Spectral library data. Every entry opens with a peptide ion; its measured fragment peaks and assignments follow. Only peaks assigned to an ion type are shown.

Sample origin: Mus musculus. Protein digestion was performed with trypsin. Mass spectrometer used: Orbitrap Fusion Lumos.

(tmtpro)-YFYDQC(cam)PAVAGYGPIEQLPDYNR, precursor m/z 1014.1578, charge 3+
1. 101.071 8 = imm. Q
2. 136.076 48 = imm. Y
3. 141.103 26 = int(PA-CO)
4. 155.082 14 = int(GP)
5. 169.098 47 = int(PA)
6. 175.120 20 = y1
7. 183.150 30 = int(PI-CO)
8. 211.145 11 = int(PI)
9. 213.088 7 = int(PD)
10. 244.094 19 = int(DQ)
11. 268.167 24 = int(PAV)
12. 272.136 6 = y2-NH3
13. 279.098 15 = int(YD)
14. 289.162 10 = y2
15. 305.215 9 = intact tag
16. 329.129 23 = int(C(cam)PA)
17. 340.187 9 = int(PIE)
18. 435.201 6 = y3-NH3
19. 440.286 10 = a1
20. 452.227 69 = y3
21. 468.281 52 = b1
22. 587.350 8 = a2
23. 615.349 83 = b2
24. 647.280 15 = y5-NH3
25. 664.307 100 = y5
26. 750.418 11 = a3
27. 777.393 30 = y6
28. 778.411 79 = b3
29. 888.430 9 = y7-NH3
30. 893.440 86 = b4
31. 905.449 30 = y7
32. 993.503 12 = a5
33. 1021.499 78 = b5
34. 1034.498 37 = y8
35. 1147.590 7 = y9
36. 1153.535 27 = a6
37. 1181.531 64 = b6
38. 1244.634 35 = y10
39. 1301.654 41 = y11
40. 1349.623 11 = b8
41. 1464.723 8 = y12
42. 1521.739 24 = y13
43. 1592.778 20 = y14
Est. probability: 99%

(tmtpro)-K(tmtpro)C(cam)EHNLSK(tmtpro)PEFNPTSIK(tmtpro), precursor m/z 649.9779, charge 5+
1. 110.072 41 = imm. H
2. 120.082 10 = imm. F
3. 171.114 13 = int(PT-CO)
4. 199.110 12 = int(PT)
5. 227.105 14 = int(PE)
6. 305.215 32 = intact tag
7. 374.172 8 = int(PEF)
8. 388.556 15 = b4+++
9. 425.272 7 = y5++
10. 426.570 42 = b5+++
11. 451.323 100 = y1
12. 464.268 12 = b6+++
13. 488.216 13 = int(PEFN)
14. 493.276 9 = b7+++
15. 513.799 17 = b3++
16. 564.406 32 = y2
17. 582.332 20 = b4++
18. 637.376 39 = b8+++
19. 639.352 14 = b5++
20. 695.894 9 = b6++
21. 712.748 12 = b10+++
22. 799.781 20 = b12+++
23. 849.544 9 = y5
Est. probability: 99%

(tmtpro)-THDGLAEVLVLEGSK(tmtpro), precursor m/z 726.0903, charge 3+
1. 102.056 1 = imm. E
2. 110.072 10 = imm. H
3. 185.166 3 = int(VL-CO)
4. 201.088 2 = int(AE)
5. 213.161 3 = int(VL)
6. 272.167 2 = b2++
7. 300.156 3 = int(AEV)
8. 305.217 8 = intact tag
9. 329.680 7 = b3++
10. 358.190 35 = b4++
11. 405.725 2 = b5-H2O++
12. 406.264 4 = b1
13. 414.732 32 = b5++
14. 450.251 40 = b6++
15. 451.323 19 = y1
16. 505.768 2 = b7-H2O++
17. 514.773 100 = b7++
18. 538.355 8 = y2
19. 543.326 4 = b2
20. 555.304 2 = b8-H2O++
21. 564.306 34 = b8++
22. 595.376 22 = y3
23. 620.851 5 = b9++
24. 658.345 6 = b3
25. 706.412 4 = y4-H2O
26. 715.377 4 = b4
27. 724.420 16 = y4
28. 800.459 2 = a5
29. 828.460 7 = b5
30. 837.505 10 = y5
31. 899.502 3 = b6
32. 936.572 4 = y6
33. 1028.534 7 = b7
34. 1127.602 2 = b8
35. 1128.615 2 = b8 iso1
Est. probability: 99%

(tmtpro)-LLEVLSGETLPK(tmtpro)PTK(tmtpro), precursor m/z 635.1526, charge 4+
1. 102.055 10 = imm. E
2. 145.062 4 = int(SG)
3. 183.114 2 = int(LS-H2O)
4. 187.072 7 = int(GE)
5. 201.124 3 = int(LS)
6. 270.109 7 = int(GET-H2O)
7. 274.105 6 = int(SGE)
8. 288.120 4 = int(GET)
9. 305.216 12 = intact tag
10. 325.215 10 = y3++
11. 375.152 4 = int(SGET)
12. 390.305 3 = a1
13. 418.300 20 = b1
14. 451.322 20 = y1
15. 502.369 7 = int(PK(tmtpro)-CO)
16. 530.364 21 = int(PK(tmtpro))
17. 531.383 26 = b2
18. 541.366 7 = y4++
19. 552.371 9 = y2
20. 589.894 77 = y5++
21. 631.418 3 = y3-H2O
22. 632.432 6 = a3
23. 643.447 2 = int(LPK(tmtpro))
24. 646.434 6 = y6++
25. 649.423 56 = y3
26. 660.428 100 = b3
27. 696.953 4 = y7++
28. 731.505 8 = a4
29. 759.497 83 = b4
30. 789.995 2 = y9++
31. 833.509 3 = y10++
32. 872.581 22 = b5
33. 959.617 6 = b6
34. 998.622 2 = b7-H2O
35. 1145.678 3 = b8
36. 1178.783 3 = y5
37. 1228.722 5 = b9-H2O
Est. probability: 99%

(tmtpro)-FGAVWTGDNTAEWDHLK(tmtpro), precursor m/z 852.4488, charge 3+
1. 110.072 70 = imm. H
2. 120.081 22 = imm. F
3. 159.092 59 = imm. W
4. 216.099 8 = int(NT)
5. 223.157 8 = int(HL-CO)
6. 251.152 8 = int(HL)
7. 253.095 11 = int(DH)
8. 305.216 26 = intact tag
9. 351.240 14 = y3++
10. 388.149 6 = int(TGDN)
11. 424.290 11 = a1
12. 439.173 7 = int(WDH)
13. 451.323 95 = y1
14. 460.184 6 = int(WTGD)
15. 509.306 17 = b2
16. 552.353 13 = a3
17. 564.406 60 = y2
18. 580.343 73 = b3
19. 651.415 15 = a4
20. 679.412 100 = b4
21. 701.468 45 = y3
22. 816.502 19 = y4
23. 865.497 30 = b5
24. 966.551 13 = b6
25. 1002.576 11 = y5
26. 1131.607 5 = y6
27. 1138.588 13 = b8
28. 1202.657 6 = y7
Est. probability: 99%